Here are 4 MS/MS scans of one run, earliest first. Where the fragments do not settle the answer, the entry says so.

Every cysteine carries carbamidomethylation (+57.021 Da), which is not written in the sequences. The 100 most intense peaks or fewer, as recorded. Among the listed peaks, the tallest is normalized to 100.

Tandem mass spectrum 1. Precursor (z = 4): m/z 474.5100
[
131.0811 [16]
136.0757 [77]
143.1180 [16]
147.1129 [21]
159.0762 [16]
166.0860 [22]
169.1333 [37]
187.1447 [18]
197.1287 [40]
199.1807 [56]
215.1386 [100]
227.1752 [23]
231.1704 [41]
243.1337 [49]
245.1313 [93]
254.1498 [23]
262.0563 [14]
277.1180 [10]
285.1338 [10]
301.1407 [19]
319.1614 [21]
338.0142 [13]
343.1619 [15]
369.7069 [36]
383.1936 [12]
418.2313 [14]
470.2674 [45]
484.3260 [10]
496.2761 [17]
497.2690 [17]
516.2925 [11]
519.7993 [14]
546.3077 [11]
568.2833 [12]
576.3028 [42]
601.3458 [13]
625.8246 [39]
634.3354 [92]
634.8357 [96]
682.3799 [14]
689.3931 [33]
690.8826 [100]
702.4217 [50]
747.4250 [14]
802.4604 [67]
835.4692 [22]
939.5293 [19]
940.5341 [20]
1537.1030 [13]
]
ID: GTIEILNDVHLIKEGDK via the M+1 peak
Confidence: secure
Chemical formula: C83H140N22O28
Protein: Large ribosomal subunit protein uL10 (rplp-0, Q93572)
Protein positions: 150-166
Taxon: Caenorhabditis elegans
Residues whose order the peaks leave open: G1-T2, I3-E4, N7-D8, K13-E14, G15-D16
Marked peaks:
m/z 690.8826: y12 2+
m/z 634.8357: y11 2+ isotope
m/z 634.3354: y11 2+
m/z 802.4604: y7
m/z 470.2674: y8 2+
m/z 576.3028: y5
m/z 625.8246: y11-NH3 2+
m/z 689.3931: y6
m/z 254.1498: b3-H2O
m/z 319.1614: y3
m/z 147.1129: y1
m/z 940.5341: y8 isotope
m/z 939.5293: y8
m/z 496.2761: b5-H2O
m/z 159.0762: b2
m/z 131.0811: a2
m/z 343.1619: int. LND
m/z 747.4250: y13 2+
m/z 519.7993: y9 2+
m/z 383.1936: b4-H2O

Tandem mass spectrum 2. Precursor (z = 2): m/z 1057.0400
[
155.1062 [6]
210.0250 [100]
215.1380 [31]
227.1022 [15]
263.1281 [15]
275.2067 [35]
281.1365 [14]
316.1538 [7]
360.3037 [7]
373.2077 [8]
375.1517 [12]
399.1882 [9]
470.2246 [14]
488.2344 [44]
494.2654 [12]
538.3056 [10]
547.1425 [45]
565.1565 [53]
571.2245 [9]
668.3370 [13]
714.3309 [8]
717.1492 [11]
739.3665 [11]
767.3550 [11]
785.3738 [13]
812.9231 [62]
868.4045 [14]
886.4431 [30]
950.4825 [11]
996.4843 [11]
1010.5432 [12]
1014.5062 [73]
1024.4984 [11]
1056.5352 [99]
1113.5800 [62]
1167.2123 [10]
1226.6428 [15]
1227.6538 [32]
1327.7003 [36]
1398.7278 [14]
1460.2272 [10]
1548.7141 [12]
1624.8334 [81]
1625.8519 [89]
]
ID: LTGTDPEATIVGAFAMFDKK via the M+1 peak
Confidence: secure
Chemical formula: C95H150N22O30S
Protein: Myosin regulatory light chain 2 (mlc-2, P19626)
Protein positions: 89-108
Taxon: Caenorhabditis elegans
Residues whose order the peaks leave open: L1-T2, G3-T4, P6-E7, T9-I10, G12-A13, M16-D18
Marked peaks:
m/z 1056.5352: precursor 2+
m/z 1624.8334: y15
m/z 1014.5062: y9
m/z 812.9231: y15 2+
m/z 1113.5800: y10
m/z 488.2344: b5
m/z 1327.7003: y12
m/z 275.2067: y2
m/z 1227.6538: b13 isotope
m/z 215.1380: b2
m/z 886.4431: y7
m/z 227.1022: int. PE
m/z 1226.6428: b13
m/z 868.4045: b9-H2O
m/z 1398.7278: y13
m/z 470.2246: b5-H2O
m/z 785.3738: b8
m/z 668.3370: y5
m/z 375.1517: int. TGTD
m/z 767.3550: b8-H2O
m/z 739.3665: y6
m/z 996.4843: y9-H2O
m/z 399.1882: int. PEAT
m/z 373.2077: b4
m/z 714.3309: b7

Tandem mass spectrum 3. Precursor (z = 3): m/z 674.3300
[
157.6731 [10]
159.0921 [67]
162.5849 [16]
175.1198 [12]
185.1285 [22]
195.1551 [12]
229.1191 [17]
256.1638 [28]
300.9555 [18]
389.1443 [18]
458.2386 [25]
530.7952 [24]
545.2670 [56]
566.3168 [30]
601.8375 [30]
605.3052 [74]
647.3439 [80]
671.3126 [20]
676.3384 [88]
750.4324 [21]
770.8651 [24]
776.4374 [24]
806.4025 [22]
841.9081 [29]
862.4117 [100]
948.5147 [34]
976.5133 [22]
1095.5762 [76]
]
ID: EVIESMIDQIWAFGPER via the M+1 peak
Confidence: favoured
Lower-ranked matches: EVIESMIDQ[Deamidated]IWAFGPER (outside chance)
Deamidation and a 13C precursor both add about 1 Da.
Protein: Elongation factor-like 1 (CELE_K10C3.5, O17944)
Protein positions: 645-661
Taxon: Caenorhabditis elegans
Marked peaks (first sequence):
m/z 862.4117: y7
m/z 676.3384: y6
m/z 605.3052: y5
m/z 159.0921: W immonium
m/z 458.2386: y4
m/z 671.3126: b6-H2O
m/z 229.1191: b2
m/z 175.1198: y1

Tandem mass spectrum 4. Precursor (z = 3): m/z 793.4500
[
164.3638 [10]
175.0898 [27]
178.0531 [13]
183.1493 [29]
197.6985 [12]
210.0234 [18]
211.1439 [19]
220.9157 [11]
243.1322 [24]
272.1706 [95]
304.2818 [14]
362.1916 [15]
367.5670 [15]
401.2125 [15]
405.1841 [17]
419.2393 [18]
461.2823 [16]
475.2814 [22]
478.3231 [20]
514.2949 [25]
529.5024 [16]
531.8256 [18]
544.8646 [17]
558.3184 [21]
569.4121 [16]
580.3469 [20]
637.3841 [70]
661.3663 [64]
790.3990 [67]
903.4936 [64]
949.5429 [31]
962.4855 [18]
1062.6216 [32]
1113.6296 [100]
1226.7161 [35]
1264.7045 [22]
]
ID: MAPFLDLHLIIPLLEFIEPR via the M+1 peak
Confidence: probable
Chemical formula: C115H181N25O27S
Protein: Eukaryotic translation initiation factor 3 subunit E (eif-3.E, O61820)
Protein positions: 10-29
Taxon: Caenorhabditis elegans
Residues whose order the peaks leave open: M1-I10, P12-L13, P19-R20
Marked peaks:
m/z 1113.6296: y9
m/z 272.1706: y2
m/z 790.3990: y6
m/z 903.4936: y7
m/z 661.3663: y5
m/z 1226.7161: y10
m/z 183.1493: int. IP-CO
m/z 175.0898: a2
m/z 514.2949: y4
m/z 243.1322: int. LE
m/z 1264.7045: b11
m/z 211.1439: int. IP
m/z 401.2125: y3

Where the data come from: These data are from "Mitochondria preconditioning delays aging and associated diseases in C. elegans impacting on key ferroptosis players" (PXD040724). Sample source (organism): Caenorhabditis elegans. The study asks whether mild iron depletion, through frataxin silencing or the iron chelator bipyridine, protects C. elegans against hypoxia-, age- and proteotoxicity-induced neuromuscular decline, possibly by counteracting ferroptosis. Proteomics of worm lysates was used to examine the mechanism. Experimental condition: material: whole worms; extract: tryptic digest of worm lysate. Protease for the digest: trypsin. MS used: Q Exactive.